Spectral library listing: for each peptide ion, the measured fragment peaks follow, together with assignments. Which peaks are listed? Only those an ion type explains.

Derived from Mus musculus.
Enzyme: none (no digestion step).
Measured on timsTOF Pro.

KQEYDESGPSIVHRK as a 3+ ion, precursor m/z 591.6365
440.264 / 0.47 y3
522.308 / 0.11 y4-NH3
539.334 / 0.92 y4
561.228 / 0.06 b10(2+)
585.619 / 0.08 prec-H2O(3+)
652.412 / 0.69 y5
664.285 / 0.37 b5
685.838 / 0.06 y12-NH3(2+)
721.438 / 0.05 y6-H2O
722.424 / 0.12 y6-NH3
739.441 / 1.00 y6
775.306 / 0.06 b6-H2O
793.334 / 0.26 b6
813.896 / 0.13 b14(2+)
819.481 / 0.06 y7-NH3
822.900 / 0.28 y14(2+)
836.501 / 0.78 y7
862.352 / 0.15 b7-H2O
880.358 / 0.10 b7
893.523 / 0.68 y8
919.373 / 0.05 b8-H2O
920.380 / 0.11 b8-NH3
937.381 / 0.41 b8
962.537 / 0.05 y9-H2O
980.563 / 0.39 y9
1091.596 / 0.13 y10-H2O
1103.454 / 0.12 b10-H2O
1109.593 / 0.29 y10
1121.469 / 0.10 b10
1224.634 / 0.20 y11
1387.692 / 0.29 y12
1498.712 / 0.26 y13-H2O
1627.760 / 0.44 y14-NH3
1644.760 / 0.20 y14
Probability: 99%

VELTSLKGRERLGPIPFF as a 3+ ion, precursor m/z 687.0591
410.204 / 0.07 y3
681.384 / 0.05 prec-NH3(3+)
972.036 / 0.03 y17-NH3(2+)
980.555 / 0.05 y17(2+)
1075.586 / 0.02 y9
1529.879 / 0.03 y13
1536.887 / 0.09 b14
1616.913 / 0.19 y14
1621.956 / 0.45 a15
1649.951 / 0.70 b15
1717.960 / 0.50 y15
1747.031 / 0.09 b16
1831.040 / 1.00 y16
1894.076 / 0.31 b17
1960.102 / 0.50 y17
Probability: 99%